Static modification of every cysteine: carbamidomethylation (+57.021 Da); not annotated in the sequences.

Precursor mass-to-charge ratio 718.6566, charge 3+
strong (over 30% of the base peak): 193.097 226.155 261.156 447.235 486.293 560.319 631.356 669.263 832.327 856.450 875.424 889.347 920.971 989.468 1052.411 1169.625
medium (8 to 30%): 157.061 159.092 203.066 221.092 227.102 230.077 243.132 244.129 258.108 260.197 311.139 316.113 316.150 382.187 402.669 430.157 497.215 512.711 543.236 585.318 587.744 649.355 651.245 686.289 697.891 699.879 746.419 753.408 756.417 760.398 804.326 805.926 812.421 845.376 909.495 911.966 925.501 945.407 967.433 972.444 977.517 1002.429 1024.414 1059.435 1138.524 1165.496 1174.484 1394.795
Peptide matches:
1. GYPFHDGDYLNDEALWNK	confident, 98%
PTMs: none
Formula: C99H132N24O31
Calculated monoisotopic mass: 2152.9490 Da
Share of listed intensity explained: 53%
Species: Homo sapiens
Measured neutral mass: 2152.948 Da
Peak annotations:
W immonium: 159.092
a2: 193.097
b2: 221.092
int. ND: 230.077
y2-NH3: 244.129
y2: 261.156
int. DEA: 316.113
int. PFH: 382.187
int. NDEA: 430.157
y3: 447.235
int. PFHD: 497.215
y4: 560.319
y5: 631.356
int. PFHDGD: 669.263
y6: 760.398
y14++: 845.376
y7: 875.424
b8: 889.347
y16++: 967.433
y8-NH3: 972.444
y8: 989.468
a9: 1024.414
b9: 1052.411
b10: 1165.496

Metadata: Taxonomy: Homo sapiens. Recorded for this sample: run type: fraction series; strain: Hep3B; material: cells; health: hepatocellular carcinoma; method: Q Exactive, data-dependent LC-MS/MS; fraction: fraction 4. Fragmented by HCD.